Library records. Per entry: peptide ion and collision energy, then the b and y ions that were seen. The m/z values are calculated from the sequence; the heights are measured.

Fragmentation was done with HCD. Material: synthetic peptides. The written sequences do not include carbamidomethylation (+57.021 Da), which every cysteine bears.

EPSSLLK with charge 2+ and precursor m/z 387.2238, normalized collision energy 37
<mz>147.113</mz><i>100.0</i>[y1+]  <mz>227.103</mz><i>0.6</i>[b2+]  <mz>260.197</mz><i>81.2</i>[y2+]
<mz>322.703</mz><i>4.8</i>[y6++]  <mz>373.281</mz><i>15.6</i>[y3+]  <mz>460.313</mz><i>22.0</i>[y4+]
<mz>547.345</mz><i>41.2</i>[y5+]  <mz>644.398</mz><i>1.9</i>[y6+]

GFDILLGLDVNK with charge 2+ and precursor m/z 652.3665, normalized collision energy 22
<mz>147.113</mz><i>5.9</i>[y1+]  <mz>205.097</mz><i>5.2</i>[b2+]  <mz>261.156</mz><i>6.4</i>[y2+]
<mz>320.124</mz><i>19.5</i>[b3+]  <mz>360.224</mz><i>2.9</i>[y3+]  <mz>433.208</mz><i>29.2</i>[b4+]
<mz>475.251</mz><i>7.4</i>[y4+]  <mz>492.808</mz><i>2.8</i>[y9++]  <mz>546.292</mz><i>53.1</i>[b5+]
<mz>550.322</mz><i>2.1</i>[y10++]  <mz>588.335</mz><i>6.6</i>[y5+]  <mz>623.856</mz><i>2.4</i>[y11++]
<mz>645.357</mz><i>85.5</i>[y6+]  <mz>659.376</mz><i>36.9</i>[b6+]  <mz>716.398</mz><i>3.7</i>[b7+]
<mz>758.441</mz><i>100.0</i>[y7+]  <mz>829.482</mz><i>3.4</i>[b8+]  <mz>871.525</mz><i>31.5</i>[y8+]
<mz>984.609</mz><i>6.8</i>[y9+]  <mz>1099.636</mz><i>5.3</i>[y10+]

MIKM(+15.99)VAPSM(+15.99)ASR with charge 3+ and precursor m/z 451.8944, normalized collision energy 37
<mz>175.119</mz><i>35.8</i>[y1+]  <mz>245.132</mz><i>29.8</i>[b2+]  <mz>260.635</mz><i>7.3</i>[b4++]
<mz>262.151</mz><i>13.1</i>[y2+]  <mz>310.169</mz><i>3.8</i>[b5++]  <mz>332.658</mz><i>29.2</i>[y6++]
<mz>333.188</mz><i>36.3</i>[y3+]  <mz>373.227</mz><i>25.4</i>[b3+]  <mz>394.214</mz><i>2.1</i>[b7++]
<mz>437.730</mz><i>1.5</i>[b8++]  <mz>480.223</mz><i>18.3</i>[y4+]  <mz>520.262</mz><i>32.3</i>[b4+]
<mz>567.255</mz><i>50.3</i>[y5+]  <mz>619.331</mz><i>25.5</i>[b5+]  <mz>664.308</mz><i>100.0</i>[y6+]
<mz>690.368</mz><i>5.1</i>[b6+]  <mz>735.345</mz><i>4.1</i>[y7+]  <mz>834.414</mz><i>4.2</i>[y8+]

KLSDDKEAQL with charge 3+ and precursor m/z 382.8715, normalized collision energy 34
<mz>132.102</mz><i>100.0</i>[y1+]  <mz>242.186</mz><i>21.8</i>[b2+]  <mz>408.709</mz><i>9.5</i>[b7++]
<mz>444.227</mz><i>45.7</i>[b8++]  <mz>460.240</mz><i>17.6</i>[y4+]  <mz>559.272</mz><i>27.2</i>[b5+]
<mz>687.367</mz><i>7.7</i>[b6+]

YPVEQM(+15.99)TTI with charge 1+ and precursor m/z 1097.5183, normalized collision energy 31
<mz>261.123</mz><i>56.8</i>[b2+]  <mz>360.192</mz><i>33.8</i>[b3+]  <mz>489.234</mz><i>78.8</i>[b4+]
<mz>617.293</mz><i>100.0</i>[b5+]  <mz>764.328</mz><i>43.1</i>[b6+]  <mz>865.376</mz><i>26.8</i>[b7+]
<mz>934.455</mz><i>23.4</i>[y8+]  <mz>966.424</mz><i>14.0</i>[b8+]

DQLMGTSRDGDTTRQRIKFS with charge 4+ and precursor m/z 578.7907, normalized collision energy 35
<mz>106.050</mz><i>18.8</i>[y1+]  <mz>244.093</mz><i>58.3</i>[b2+]  <mz>253.118</mz><i>3.6</i>[y2+]
<mz>357.177</mz><i>7.3</i>[b3+]  <mz>381.213</mz><i>1.2</i>[y3+]  <mz>556.292</mz><i>5.2</i>[y14+++]
<mz>568.830</mz><i>34.8</i>[y9++]  <mz>589.975</mz><i>6.1</i>[y15+++]  <mz>608.982</mz><i>61.8</i>[y16+++]
<mz>652.662</mz><i>89.2</i>[y17+++]  <mz>654.855</mz><i>9.2</i>[y11++]  <mz>687.348</mz><i>1.9</i>[b18+++]
<mz>690.357</mz><i>100.0</i>[y18+++]  <mz>712.368</mz><i>1.9</i>[y12++]  <mz>736.371</mz><i>3.3</i>[b19+++]

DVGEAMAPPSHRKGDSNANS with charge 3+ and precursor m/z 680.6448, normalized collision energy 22
<mz>106.050</mz><i>1.4</i>[y1+]  <mz>215.103</mz><i>27.2</i>[b2+]  <mz>220.093</mz><i>1.8</i>[y2+]
<mz>272.124</mz><i>7.8</i>[b3+]  <mz>401.167</mz><i>13.4</i>[b4+]  <mz>472.204</mz><i>9.1</i>[b5+]
<mz>492.205</mz><i>0.6</i>[y5+]  <mz>603.244</mz><i>6.1</i>[b6+]  <mz>635.300</mz><i>1.2</i>[y12++]
<mz>674.281</mz><i>7.9</i>[b7+]  <mz>683.827</mz><i>41.8</i>[y13++]  <mz>719.345</mz><i>26.6</i>[y14++]
<mz>784.865</mz><i>38.9</i>[y15++]  <mz>820.384</mz><i>61.5</i>[y16++]  <mz>875.402</mz><i>0.9</i>[b17++]
<mz>884.905</mz><i>7.7</i>[y17++]  <mz>910.921</mz><i>4.8</i>[b18++]  <mz>913.416</mz><i>100.0</i>[y18++]
<mz>967.942</mz><i>4.8</i>[b19++]